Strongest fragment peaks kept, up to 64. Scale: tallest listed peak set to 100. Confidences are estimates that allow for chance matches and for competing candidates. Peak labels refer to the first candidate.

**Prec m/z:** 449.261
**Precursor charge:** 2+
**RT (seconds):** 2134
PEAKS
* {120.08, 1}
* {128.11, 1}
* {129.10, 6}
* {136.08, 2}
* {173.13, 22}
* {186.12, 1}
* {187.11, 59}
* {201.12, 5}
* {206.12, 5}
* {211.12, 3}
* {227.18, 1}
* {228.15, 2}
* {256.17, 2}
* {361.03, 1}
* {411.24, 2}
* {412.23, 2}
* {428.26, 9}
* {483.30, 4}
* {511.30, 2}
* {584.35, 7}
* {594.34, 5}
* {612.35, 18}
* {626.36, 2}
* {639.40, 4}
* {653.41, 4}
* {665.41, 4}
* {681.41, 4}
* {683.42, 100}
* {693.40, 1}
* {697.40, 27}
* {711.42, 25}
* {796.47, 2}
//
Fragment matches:
m/z 683.42: a7
m/z 187.11: y2
m/z 697.40: y7
m/z 711.42: b7
m/z 173.13: a2
m/z 612.35: b6
m/z 428.26: b4
m/z 584.35: a6
m/z 594.34: b6-H2O
m/z 201.12: b2
m/z 411.24: b4-NH3
m/z 626.36: y6
m/z 796.47: y8
m/z 228.15: int(AR)
m/z 412.23: int(ARPS)
m/z 693.40: b7-H2O
Likeliest peptide: TVARPSVPA
Match confidence: very high, 99%
Modifications: none; Chemical formula: C39H68N12O12; Share of listed intensity explained: 86%; Backbone bonds with an ion: 6 of 8; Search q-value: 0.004; Protein match: Complement decay-accelerating factor (CD55, P08174); Position in protein: 2-10; Neutral mass: 896.507 Da

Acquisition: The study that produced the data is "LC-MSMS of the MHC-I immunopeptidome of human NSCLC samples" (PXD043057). The sample was obtained from Homo sapiens. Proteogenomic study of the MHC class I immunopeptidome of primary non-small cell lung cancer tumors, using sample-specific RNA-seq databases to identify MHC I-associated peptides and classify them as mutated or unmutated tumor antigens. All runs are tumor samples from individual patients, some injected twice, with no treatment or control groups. No enzymatic digestion preceded the measurement of these peptides. Spectra from orbitrap.